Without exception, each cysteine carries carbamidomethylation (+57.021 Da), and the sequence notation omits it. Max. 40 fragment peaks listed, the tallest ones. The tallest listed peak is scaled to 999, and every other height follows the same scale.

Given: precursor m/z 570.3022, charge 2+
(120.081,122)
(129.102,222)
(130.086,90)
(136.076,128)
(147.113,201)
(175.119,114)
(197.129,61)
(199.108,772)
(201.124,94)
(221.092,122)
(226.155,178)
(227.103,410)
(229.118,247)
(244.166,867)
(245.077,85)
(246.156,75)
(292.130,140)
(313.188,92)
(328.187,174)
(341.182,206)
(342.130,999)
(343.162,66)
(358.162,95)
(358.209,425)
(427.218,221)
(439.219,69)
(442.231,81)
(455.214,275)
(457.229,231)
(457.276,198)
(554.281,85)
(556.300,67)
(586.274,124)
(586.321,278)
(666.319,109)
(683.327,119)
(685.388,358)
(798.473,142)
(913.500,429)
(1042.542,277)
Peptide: PEDLVEVNPK - confident
Molecular formula: C50H82N12O18
Monoisotopic mass: 1138.5870 Da
Intensity explained: 86%
Cleavages seen: 9 of 9
Protein: Plastin-2 (LCP1, P13796)
Species: Homo sapiens
Marked peaks:
129.102	y1-H2O
130.086	y1-NH3
147.113	y1
199.108	a2
201.124	internal DL-CO
226.155	y2-H2O
227.103	b2
229.118	internal DL
244.166	y2
245.077	internal ED
328.187	internal DLV
341.182	y3-NH3
342.130	b3
343.162	internal EVN
358.162	internal EDL
358.209	y3
427.218	a4
442.231	internal VEVN
455.214	b4
457.229	internal EDLV
457.276	y4
554.281	b5
586.321	y5
683.327	b6
685.388	y6
798.473	y7
913.500	y8
1042.542	y9

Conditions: Source organism: Homo sapiens. Sample details: clinical group: histologically normal; time: adult; material: CD4+ T cells; extract: basic reversed-phase peptide fractionation; method: basic reversed-phase fractionation, LTQ Orbitrap Elite; fraction: 09. The fragmentation method was HCD.